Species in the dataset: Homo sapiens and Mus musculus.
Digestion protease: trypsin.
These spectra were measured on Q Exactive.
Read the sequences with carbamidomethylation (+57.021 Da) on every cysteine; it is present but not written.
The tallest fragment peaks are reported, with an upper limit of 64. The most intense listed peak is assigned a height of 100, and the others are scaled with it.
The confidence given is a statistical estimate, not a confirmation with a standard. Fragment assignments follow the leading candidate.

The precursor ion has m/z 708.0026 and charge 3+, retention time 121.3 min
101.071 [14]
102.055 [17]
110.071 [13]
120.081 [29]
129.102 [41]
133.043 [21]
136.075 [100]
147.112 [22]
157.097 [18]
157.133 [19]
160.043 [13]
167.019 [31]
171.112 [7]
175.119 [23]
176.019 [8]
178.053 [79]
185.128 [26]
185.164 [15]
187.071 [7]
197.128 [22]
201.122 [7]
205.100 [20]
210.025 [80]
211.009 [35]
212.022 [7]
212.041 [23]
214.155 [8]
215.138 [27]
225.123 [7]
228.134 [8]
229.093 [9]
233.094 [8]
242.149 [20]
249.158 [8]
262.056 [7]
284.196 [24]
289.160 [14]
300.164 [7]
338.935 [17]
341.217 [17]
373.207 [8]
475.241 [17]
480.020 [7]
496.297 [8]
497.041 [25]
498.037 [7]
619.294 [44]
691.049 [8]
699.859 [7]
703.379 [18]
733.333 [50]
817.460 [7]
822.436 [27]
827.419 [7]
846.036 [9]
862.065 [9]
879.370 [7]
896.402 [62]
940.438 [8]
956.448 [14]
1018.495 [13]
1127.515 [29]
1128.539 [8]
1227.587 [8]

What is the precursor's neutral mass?
2120.986 Da, which is the difference m/z − 1.00728 multiplied by 3.

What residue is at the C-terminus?
R, that is, arginine.

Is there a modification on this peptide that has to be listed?
No, nothing to report.

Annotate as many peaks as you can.
102.055 -> a1, 136.075 -> imm. Y, 175.119 -> y1, 215.138 -> a2, 225.123 -> b2-18, 284.196 -> LGL internal, 289.160 -> y3, 475.241 -> y4, 619.294 -> y6, 733.333 -> y7, 827.419 -> b7, 879.370 -> y8-17, 896.402 -> y8, 940.438 -> y17(2+)

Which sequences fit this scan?
ELGLREENEGVYNGSWGGR - firm